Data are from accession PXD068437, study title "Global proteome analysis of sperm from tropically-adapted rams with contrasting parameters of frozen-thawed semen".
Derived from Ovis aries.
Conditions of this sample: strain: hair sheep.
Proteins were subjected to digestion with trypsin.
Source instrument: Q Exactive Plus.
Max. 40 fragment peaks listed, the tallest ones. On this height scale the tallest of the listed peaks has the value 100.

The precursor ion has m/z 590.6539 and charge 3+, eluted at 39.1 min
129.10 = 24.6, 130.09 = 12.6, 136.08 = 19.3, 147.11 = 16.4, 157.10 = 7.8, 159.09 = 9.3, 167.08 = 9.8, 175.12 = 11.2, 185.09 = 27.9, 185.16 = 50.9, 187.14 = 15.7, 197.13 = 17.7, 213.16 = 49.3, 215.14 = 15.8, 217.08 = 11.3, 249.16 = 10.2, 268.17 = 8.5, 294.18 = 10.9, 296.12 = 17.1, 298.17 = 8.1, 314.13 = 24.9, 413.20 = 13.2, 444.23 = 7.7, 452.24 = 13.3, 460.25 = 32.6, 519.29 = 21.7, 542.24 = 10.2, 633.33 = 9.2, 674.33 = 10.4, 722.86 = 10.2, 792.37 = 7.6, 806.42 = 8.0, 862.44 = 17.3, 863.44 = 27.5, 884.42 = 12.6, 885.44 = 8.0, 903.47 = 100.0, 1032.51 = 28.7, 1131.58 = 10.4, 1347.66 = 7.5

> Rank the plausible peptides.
{"VLIPSEVEPSMKPSTR": "99%"}

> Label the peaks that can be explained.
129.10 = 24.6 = none, 130.09 = 12.6 = none, 136.08 = 19.3 = none, 147.11 = 16.4 = none, 157.10 = 7.8 = int PS-CO, 159.09 = 9.3 = none, 167.08 = 9.8 = int PS-H2O, 175.12 = 11.2 = y1, 185.09 = 27.9 = int PS, 185.16 = 50.9 = a2, 187.14 = 15.7 = none, 197.13 = 17.7 = none, 213.16 = 49.3 = b2, 215.14 = 15.8 = none, 217.08 = 11.3 = int SE, 249.16 = 10.2 = none, 268.17 = 8.5 = none, 294.18 = 10.9 = none, 296.12 = 17.1 = int PSE-H2O, 298.17 = 8.1 = int IPS, 314.13 = 24.9 = int PSE, 413.20 = 13.2 = int PSEV, 444.23 = 7.7 = int PSMK, 452.24 = 13.3 = y8 2+, 460.25 = 32.6 = y4, 519.29 = 21.7 = none, 542.24 = 10.2 = int PSEVE, 633.33 = 9.2 = none, 674.33 = 10.4 = y12 2+, 722.86 = 10.2 = y13 2+, 792.37 = 7.6 = none, 806.42 = 8.0 = y7, 862.44 = 17.3 = none, 863.44 = 27.5 = none, 884.42 = 12.6 = none, 885.44 = 8.0 = none, 903.47 = 100.0 = y8, 1032.51 = 28.7 = y9, 1131.58 = 10.4 = y10, 1347.66 = 7.5 = y12

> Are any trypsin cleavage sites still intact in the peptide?
None present.